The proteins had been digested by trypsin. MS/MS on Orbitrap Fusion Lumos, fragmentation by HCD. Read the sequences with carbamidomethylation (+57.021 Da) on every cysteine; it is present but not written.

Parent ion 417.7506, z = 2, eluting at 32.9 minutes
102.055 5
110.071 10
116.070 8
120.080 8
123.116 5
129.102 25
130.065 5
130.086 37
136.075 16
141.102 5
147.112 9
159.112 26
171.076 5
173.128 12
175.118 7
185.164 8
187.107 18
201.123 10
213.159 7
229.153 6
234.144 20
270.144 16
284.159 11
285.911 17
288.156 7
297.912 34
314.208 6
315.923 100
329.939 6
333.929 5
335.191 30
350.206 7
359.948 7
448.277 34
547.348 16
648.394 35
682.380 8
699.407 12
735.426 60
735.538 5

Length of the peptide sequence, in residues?
Residue count: 8.

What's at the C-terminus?
K, that is, lysine.

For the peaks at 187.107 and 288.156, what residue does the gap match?
Gap: 101.049 | Match: threonine (T) | Residue mass: 101.048

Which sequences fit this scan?
VSTVLTSK
Confidence: 0.99

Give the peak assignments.
129.102 y1-H2O, 130.086 y1-NH3, 147.112 y1, 159.112 a2, 173.128 int. TV-CO, 185.164 int. VL-CO, 187.107 b2, 201.123 int. TV, 213.159 int. VL, 234.144 y2, 270.144 b3-H2O, 288.156 b3, 314.208 int. TVL, 335.191 y3, 448.277 y4, 547.348 y5, 648.394 y6, 735.426 y7

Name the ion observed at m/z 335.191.
The signal at m/z 335.191 corresponds to y3, namely the last 3 residues (TSK), charge 1+.

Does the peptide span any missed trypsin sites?
Zero missed sites.

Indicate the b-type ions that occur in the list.
b2 and b3.